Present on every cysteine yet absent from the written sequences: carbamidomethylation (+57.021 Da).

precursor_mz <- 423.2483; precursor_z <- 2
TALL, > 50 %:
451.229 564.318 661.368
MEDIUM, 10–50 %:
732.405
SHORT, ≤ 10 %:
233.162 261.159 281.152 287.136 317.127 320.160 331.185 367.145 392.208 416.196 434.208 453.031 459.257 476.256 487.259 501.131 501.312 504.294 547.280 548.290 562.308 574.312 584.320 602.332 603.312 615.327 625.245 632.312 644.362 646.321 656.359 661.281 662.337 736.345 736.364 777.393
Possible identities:
1. LAPLFER (99%)
Modified residues: none; Calculated mass: 844.4807 Da; Mass error: +1.6 ppm; Protein match: Protein FlbA (flbA, P21296); Position in protein: 357-363; Protein's organism: Caulobacter vibrioides; Measured neutral mass: 844.482 Da
Peaks accounted for:
m/z 451.23: y3
m/z 564.32: y4
m/z 661.37: y5
m/z 331.19: y5++
m/z 732.41: y6
m/z 287.14: y2-NH3
m/z 434.21: y3-NH3
m/z 547.28: y4-NH3
m/z 261.16: internal LF
m/z 487.26: internal PLFE

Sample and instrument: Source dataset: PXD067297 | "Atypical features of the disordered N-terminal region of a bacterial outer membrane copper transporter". The material is from Caulobacter vibrioides NA1000. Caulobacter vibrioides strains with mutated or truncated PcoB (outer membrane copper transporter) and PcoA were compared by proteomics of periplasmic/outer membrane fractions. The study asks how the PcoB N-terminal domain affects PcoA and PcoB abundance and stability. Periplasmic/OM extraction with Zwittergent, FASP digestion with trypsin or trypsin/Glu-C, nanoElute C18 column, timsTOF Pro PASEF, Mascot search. Sample conditions: strain: NA1000; medium: PYE. Protease for the digest: trypsin. The instrument in this experiment was timsTOF Pro.